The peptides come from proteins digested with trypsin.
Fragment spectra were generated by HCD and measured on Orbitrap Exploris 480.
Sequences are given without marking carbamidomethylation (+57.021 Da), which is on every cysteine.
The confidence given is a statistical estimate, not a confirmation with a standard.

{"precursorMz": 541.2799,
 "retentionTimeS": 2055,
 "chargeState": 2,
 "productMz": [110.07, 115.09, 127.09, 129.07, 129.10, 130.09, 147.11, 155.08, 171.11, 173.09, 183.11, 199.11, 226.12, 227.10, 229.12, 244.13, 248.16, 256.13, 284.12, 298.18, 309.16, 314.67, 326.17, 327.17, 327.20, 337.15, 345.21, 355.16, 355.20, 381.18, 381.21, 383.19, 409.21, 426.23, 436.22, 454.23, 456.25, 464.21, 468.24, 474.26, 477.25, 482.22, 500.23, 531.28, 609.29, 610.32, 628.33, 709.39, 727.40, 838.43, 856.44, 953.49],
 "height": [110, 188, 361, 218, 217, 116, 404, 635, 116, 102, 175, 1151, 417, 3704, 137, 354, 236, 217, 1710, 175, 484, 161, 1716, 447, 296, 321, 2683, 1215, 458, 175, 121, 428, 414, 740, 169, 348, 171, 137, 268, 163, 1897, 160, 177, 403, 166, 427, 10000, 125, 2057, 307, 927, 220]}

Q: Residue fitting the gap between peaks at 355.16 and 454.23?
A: Taking the difference yields 99.07, in agreement with valine (V), residue mass 99.07.

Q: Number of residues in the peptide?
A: It has 11 residues.

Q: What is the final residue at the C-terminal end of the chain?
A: Lysine, i.e. K.

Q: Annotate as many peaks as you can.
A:
ion	m/z
y1 +K	147.11
y2 +T	248.16
y3 +P	345.21
y4 +E	474.26
y5 +G	531.28
y6 +P	628.33
y6++	314.67
y7 +V	727.40
y8 +E	856.44
y9 +P	953.49
y9++	477.25
b2 +AG	129.07
b3 +P	226.12
b4 +E	355.16
b5 +V	454.23
y1-H2O	129.10
y1-NH3	130.09
y3-H2O	327.20
y4-H2O	456.25
y6-H2O	610.32
y7-H2O	709.39
y7-H2O++	355.20
y8-H2O	838.43
y9-H2O++	468.24
b4-H2O	337.15
b5-H2O	436.22
a4	327.17
a5	426.23
int GP-CO	127.09
int GP	155.08
int PT-CO	171.11
int PT	199.11
int PE	227.10
int EV	229.12
int GPE	284.12
int PEV	326.17
int PGEP	381.18
int GPEV	383.19
int PGEPT	482.22
int PEVPGE	609.29

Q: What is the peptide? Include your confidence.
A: AGPEVPGEPTK, almost certain, 99%

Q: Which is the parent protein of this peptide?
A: BnaC05g03600D protein (BnaC05g03600D, A0A078FAS4, Brassica napus), residues 11 to 21.

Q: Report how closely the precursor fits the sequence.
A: By calculation the m/z is 541.2798, which means an error of +0.1 ppm.

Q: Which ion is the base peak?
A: m/z 628.33 is labelled y6, which refers to the last 6 residues (PGEPTK), charge 1+.